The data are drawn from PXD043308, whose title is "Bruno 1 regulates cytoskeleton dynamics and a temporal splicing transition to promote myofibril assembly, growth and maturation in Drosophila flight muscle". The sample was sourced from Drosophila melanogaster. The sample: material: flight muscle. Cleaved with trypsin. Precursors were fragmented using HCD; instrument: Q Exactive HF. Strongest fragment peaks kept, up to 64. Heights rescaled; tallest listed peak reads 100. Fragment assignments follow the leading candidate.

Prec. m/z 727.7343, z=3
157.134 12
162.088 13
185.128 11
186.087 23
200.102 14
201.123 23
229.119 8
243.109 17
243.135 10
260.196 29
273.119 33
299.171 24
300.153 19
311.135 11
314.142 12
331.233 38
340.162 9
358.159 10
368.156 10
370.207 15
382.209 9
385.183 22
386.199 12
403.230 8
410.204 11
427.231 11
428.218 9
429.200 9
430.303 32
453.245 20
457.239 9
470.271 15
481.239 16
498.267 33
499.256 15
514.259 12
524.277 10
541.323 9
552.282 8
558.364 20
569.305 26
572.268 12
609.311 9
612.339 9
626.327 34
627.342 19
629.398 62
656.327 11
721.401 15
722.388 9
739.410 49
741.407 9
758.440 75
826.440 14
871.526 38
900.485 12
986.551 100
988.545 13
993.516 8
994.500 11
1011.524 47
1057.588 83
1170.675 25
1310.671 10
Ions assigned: {"internal IA-CO": 157.134, "internal IA": 185.128, "internal GQ": 186.087, "b3+": 200.102, "internal IS": 201.123, "internal DL": 229.119, "internal GGQ": 243.109, "internal LE": 243.135, "y2+": 260.196, "internal SGQ": 273.119, "internal GQI": 299.171, "internal LAD": 300.153, "y3+": 331.233, "internal DLE": 358.159, "b5-NH3+": 368.156, "internal GQIA": 370.207, "b5+": 385.183, "internal ADLE": 429.200, "y4+": 430.303, "a6+": 470.271, "b6-NH3+": 481.239, "b6+": 498.267, "b7-NH3+": 552.282, "y5+": 558.364, "b7+": 569.305, "b8+": 626.327, "y6+": 629.398, "b9-H2O+": 721.401, "b9-NH3+": 722.388, "b9+": 739.410, "y7-NH3+": 741.407, "y7+": 758.440, "b10+": 826.440, "y8+": 871.526, "y9+": 986.551, "b12-H2O+": 993.516, "b12-NH3+": 994.500, "b12+": 1011.524, "y10+": 1057.588, "y11+": 1170.675, "b15+": 1310.671}
First choice: AAGGQIAGISGQLADLEAQVALK (0.99)
PTMs: none
Elemental formula: C94H161N27O32
Calculated monoisotopic mass: 2180.1801 Da
Bond coverage: 17 of 22
Residues whose order the peaks leave open: A1-G3, G4-Q5, G11-Q12, L22-K23